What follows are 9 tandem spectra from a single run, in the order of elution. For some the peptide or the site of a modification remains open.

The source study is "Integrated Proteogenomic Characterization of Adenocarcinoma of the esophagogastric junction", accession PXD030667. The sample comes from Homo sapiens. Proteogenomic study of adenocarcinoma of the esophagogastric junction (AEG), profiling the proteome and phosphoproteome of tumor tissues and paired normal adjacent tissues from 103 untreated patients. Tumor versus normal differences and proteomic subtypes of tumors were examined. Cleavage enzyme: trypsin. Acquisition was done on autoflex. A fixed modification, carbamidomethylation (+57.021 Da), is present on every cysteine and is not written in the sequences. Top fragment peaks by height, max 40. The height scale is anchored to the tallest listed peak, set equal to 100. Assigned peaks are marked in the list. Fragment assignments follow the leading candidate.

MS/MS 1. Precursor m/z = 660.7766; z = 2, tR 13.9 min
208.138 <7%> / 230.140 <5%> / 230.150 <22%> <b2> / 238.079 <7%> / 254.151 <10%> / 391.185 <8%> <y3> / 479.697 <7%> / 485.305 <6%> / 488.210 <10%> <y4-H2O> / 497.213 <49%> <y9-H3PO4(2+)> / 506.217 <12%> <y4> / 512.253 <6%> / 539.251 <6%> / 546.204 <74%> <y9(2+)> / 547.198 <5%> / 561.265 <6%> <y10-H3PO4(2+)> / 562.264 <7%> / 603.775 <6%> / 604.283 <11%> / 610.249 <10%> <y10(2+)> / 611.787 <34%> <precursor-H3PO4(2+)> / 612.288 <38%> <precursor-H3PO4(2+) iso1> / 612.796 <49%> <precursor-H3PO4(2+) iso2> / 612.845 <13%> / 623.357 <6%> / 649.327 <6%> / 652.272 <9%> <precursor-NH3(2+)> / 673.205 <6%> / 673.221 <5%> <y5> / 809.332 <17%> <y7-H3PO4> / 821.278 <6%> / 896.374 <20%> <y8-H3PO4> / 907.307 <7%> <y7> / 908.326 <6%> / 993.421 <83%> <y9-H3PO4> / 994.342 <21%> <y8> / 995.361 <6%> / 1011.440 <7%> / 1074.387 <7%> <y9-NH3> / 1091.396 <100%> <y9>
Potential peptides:
  TKPSSFS(ph)DSER | 0.95
Mods: phosphorylation on S7
Molecular formula: C51H82N15O24P
Monoisotopic mass: 1319.5395 Da
Mass error: -0.6 ppm
Protein's organism: Homo sapiens
Specificity: one end was not made by the enzyme
Order not fixed by the main ion series: S5-F6, S9-R11

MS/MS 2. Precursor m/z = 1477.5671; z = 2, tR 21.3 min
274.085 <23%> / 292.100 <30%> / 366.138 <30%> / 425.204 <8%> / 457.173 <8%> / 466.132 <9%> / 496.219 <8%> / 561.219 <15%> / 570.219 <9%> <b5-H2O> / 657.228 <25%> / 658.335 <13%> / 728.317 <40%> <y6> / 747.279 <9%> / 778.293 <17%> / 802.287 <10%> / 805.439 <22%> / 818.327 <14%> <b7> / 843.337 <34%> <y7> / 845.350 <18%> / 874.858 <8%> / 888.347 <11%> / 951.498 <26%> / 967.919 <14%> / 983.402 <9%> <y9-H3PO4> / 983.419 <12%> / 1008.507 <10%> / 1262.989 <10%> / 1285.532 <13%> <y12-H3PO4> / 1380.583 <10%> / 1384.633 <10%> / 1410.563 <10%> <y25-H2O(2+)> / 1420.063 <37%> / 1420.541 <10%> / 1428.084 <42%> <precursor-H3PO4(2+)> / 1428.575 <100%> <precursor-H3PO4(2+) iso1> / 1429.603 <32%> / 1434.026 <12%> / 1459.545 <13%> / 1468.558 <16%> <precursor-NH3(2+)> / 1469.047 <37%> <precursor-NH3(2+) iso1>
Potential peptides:
  DQSEQETSDADQHVTSNAS(ph)DSESSYR with an M+1 precursor | 0.45
  DQSEQETSDADQHVTS(ph)NASDSESSYR with an M+1 precursor | 0.10
  DQSEQETSDADQHVT(ph)SNASDSESSYR with an M+1 precursor | 0.05
  something else | 0.40

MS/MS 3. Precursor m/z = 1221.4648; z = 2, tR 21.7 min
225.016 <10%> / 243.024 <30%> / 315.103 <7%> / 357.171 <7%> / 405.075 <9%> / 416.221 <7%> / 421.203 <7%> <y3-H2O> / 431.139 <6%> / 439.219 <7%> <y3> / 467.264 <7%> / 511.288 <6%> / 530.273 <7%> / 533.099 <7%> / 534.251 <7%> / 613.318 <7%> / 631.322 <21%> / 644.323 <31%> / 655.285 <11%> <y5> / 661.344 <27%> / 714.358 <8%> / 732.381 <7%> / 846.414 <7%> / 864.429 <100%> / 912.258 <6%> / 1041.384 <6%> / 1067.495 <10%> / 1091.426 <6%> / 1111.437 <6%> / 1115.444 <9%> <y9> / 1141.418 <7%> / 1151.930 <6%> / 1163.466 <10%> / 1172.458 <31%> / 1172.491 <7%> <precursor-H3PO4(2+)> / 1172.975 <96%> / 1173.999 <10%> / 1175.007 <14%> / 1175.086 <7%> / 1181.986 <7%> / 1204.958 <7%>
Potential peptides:
  AGGRPEGQYS(ph)EDEDTDTDEYK | 0.45
  AGGRPEGQY(ph)SEDEDTDTDEYK | 0.10
  something else | 0.45

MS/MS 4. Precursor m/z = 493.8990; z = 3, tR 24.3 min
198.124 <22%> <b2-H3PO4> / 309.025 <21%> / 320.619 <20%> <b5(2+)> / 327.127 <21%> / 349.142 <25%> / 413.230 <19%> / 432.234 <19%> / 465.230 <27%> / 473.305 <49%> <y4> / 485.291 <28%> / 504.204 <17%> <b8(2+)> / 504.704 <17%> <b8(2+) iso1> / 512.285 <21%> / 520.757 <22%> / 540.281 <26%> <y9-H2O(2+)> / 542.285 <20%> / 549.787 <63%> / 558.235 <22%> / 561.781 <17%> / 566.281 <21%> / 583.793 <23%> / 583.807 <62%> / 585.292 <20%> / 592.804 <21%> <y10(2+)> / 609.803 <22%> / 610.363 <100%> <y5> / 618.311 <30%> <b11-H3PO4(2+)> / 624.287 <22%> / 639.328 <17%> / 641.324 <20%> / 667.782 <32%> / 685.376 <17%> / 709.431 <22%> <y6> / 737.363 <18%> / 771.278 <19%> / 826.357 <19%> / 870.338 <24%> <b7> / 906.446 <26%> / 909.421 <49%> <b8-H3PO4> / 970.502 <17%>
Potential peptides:
  S(ph)KSQEMVHLVNK | 0.90
  SKS(ph)QEMVHLVNK | 0.05
Mods: phosphorylation on S1
Molecular formula: C59H103N18O22PS
Monoisotopic mass: 1478.6953 Da
Mass error: -13.6 ppm
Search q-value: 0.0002
Protein's organism: Homo sapiens
Specificity: one end was not made by the enzyme
Order not fixed by the main ion series: S1-K2, S3-E5, L9-K12

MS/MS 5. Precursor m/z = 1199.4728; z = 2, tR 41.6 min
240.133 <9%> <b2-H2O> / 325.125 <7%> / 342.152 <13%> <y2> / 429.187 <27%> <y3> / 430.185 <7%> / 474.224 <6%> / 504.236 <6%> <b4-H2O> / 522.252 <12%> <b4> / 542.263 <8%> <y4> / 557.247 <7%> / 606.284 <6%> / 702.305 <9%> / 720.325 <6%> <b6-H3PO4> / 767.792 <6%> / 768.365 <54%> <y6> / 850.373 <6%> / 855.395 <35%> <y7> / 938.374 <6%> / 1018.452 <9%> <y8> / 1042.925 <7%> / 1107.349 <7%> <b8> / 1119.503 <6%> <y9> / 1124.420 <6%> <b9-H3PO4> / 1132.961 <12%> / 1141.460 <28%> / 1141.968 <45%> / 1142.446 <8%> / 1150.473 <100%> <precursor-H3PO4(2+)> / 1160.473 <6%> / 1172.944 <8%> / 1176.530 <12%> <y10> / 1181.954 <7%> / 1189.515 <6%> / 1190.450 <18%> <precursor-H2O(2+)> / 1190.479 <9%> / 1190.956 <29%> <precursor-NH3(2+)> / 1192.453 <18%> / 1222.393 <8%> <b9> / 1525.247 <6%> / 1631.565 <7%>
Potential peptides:
  EKTYS(ph)ECEDGTYSPEISWH | 0.95
Mods: phosphorylation on S5
Molecular formula: C100H141N24O41PS
Monoisotopic mass: 2396.9144 Da
Mass error: +6.9 ppm
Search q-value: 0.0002
Protein's organism: Homo sapiens
Specificity: one end was not made by the enzyme
Order not fixed by the main ion series: E1-Y4, S5-E8, P14-E15, W18-H19

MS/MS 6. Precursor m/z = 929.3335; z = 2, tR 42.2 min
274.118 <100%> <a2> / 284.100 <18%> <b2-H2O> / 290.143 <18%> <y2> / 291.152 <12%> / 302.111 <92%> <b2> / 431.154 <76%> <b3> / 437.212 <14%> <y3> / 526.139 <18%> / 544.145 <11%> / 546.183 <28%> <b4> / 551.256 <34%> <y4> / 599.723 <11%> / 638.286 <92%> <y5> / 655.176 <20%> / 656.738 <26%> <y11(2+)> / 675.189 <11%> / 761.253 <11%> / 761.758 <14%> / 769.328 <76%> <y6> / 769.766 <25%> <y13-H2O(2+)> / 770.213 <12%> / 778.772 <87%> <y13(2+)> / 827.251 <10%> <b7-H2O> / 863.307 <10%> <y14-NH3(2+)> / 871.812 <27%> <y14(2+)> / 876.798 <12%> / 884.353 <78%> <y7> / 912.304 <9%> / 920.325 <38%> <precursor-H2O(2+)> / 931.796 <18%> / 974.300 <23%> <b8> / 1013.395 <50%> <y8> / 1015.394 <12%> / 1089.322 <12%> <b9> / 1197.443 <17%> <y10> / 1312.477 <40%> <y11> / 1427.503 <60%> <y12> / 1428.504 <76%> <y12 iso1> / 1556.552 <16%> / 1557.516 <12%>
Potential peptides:
  DWEDDS(-h2o)DEDMSNFDR | 0.70
  DWEDDSD(-h2o)EDMSNFDR | 0.15
Protein's organism: Homo sapiens

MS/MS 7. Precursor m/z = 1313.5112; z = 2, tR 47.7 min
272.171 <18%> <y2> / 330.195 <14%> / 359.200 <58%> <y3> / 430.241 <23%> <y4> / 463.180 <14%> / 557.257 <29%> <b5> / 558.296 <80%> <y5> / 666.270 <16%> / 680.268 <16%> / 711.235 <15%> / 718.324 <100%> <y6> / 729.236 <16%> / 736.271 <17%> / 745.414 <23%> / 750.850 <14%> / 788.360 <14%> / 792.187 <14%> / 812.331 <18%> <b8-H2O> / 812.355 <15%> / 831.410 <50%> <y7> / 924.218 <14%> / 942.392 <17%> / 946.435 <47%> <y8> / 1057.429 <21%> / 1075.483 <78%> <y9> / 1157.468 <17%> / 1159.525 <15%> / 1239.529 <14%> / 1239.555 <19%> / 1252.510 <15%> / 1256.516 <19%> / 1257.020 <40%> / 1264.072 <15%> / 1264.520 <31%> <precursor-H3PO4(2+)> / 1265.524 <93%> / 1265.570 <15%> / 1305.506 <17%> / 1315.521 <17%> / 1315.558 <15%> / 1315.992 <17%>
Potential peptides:
  LVDDNGSEEDFS(ph)YEDLCQASPR | 0.65
  LVDDNGS(ph)EEDFSYEDLCQASPR | 0.20
Protein's organism: Homo sapiens

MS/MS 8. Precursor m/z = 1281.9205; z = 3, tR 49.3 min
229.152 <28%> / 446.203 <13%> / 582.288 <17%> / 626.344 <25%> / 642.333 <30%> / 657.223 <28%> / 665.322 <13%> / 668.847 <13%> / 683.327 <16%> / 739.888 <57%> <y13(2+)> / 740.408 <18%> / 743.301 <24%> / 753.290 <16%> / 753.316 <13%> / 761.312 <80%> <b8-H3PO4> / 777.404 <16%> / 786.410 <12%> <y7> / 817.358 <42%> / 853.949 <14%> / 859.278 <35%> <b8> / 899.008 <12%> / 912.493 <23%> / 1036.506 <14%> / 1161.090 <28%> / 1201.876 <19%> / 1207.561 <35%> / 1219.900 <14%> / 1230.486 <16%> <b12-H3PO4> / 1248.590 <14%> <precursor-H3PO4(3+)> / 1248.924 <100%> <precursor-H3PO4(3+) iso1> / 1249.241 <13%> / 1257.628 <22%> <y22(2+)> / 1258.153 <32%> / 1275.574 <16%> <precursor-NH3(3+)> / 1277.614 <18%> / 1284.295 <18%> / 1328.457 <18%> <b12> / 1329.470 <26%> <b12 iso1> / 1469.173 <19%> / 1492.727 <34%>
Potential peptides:
  AS(ph)FGEGTEPDQEPPPPYQEQVPVPVYHPTPSQTR with an M+2 precursor | 0.40
  ASFGEGT(ph)EPDQEPPPPYQEQVPVPVYHPTPSQTR with an M+2 precursor | 0.15
  something else | 0.45

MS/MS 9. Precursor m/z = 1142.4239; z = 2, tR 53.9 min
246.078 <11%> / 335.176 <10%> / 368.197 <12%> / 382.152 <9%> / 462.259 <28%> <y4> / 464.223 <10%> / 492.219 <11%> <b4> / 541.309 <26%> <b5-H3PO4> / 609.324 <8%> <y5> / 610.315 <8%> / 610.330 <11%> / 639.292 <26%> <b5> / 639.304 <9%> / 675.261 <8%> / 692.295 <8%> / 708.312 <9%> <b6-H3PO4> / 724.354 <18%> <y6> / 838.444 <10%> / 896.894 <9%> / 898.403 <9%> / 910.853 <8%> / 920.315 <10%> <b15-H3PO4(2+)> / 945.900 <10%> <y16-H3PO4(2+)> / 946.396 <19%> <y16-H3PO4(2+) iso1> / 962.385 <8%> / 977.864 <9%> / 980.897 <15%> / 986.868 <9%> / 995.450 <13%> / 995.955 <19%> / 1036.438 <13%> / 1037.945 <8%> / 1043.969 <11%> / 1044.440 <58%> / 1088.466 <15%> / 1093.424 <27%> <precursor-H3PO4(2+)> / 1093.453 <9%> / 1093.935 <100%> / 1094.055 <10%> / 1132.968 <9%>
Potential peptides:
  KS(ph)PVFS(ph)DEDS(ph)DLDFDISK | 0.80
  something else | 0.20